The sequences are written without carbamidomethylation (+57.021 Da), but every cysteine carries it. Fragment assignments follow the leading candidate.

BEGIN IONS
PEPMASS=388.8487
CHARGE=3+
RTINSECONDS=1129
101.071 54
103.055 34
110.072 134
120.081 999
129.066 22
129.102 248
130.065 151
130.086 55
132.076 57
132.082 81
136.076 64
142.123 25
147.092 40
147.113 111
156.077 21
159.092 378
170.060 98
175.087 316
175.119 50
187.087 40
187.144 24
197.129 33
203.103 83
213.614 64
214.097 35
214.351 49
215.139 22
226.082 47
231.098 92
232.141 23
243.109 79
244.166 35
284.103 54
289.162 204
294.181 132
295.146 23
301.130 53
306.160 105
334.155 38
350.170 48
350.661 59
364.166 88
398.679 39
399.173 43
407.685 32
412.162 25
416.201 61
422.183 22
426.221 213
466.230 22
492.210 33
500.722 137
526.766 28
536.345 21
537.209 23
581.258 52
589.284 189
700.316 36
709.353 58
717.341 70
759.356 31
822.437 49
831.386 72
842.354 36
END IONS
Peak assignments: 101.07 is imm. Q; 110.07 is imm. H; 120.08 is imm. F; 136.08 is imm. Y; 159.09 is imm. W; 175.12 is y1; 213.61 is y4(2+); 232.14 is y2; 243.11 is int. NQ; 289.16 is y3; 295.15 is y5(2+); 301.13 is int. WN; 306.16 is a2; 334.16 is b2; 350.66 is y6-17(2+); 407.69 is y7-17(2+); 416.20 is y7(2+); 426.22 is y4; 500.72 is y8-17(2+); 589.28 is y5; 700.32 is y6-17; 717.34 is y6; 831.39 is y7
Peptide call: FWNQYHGGR
Probability correct: 99%
Other contenders: -
Elemental formula: C54H69N17O13 | Calculated mass: 1163.5261 Da | Explained intensity: 55% | Bond coverage: 7 of 8 | Organism: Xenopus laevis | Stretches of unproven order: F1-W2

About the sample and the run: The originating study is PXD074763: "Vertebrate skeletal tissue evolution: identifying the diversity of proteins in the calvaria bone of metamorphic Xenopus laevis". Sample organism: Xenopus laevis. Experimental condition: material: calvaria bone (frontoparietal); time: stage NF60 (metamorphic tadpole). Proteins were subjected to digestion with trypsin. Fragmentation was carried out by HCD, with Q Exactive HF-X as the instrument.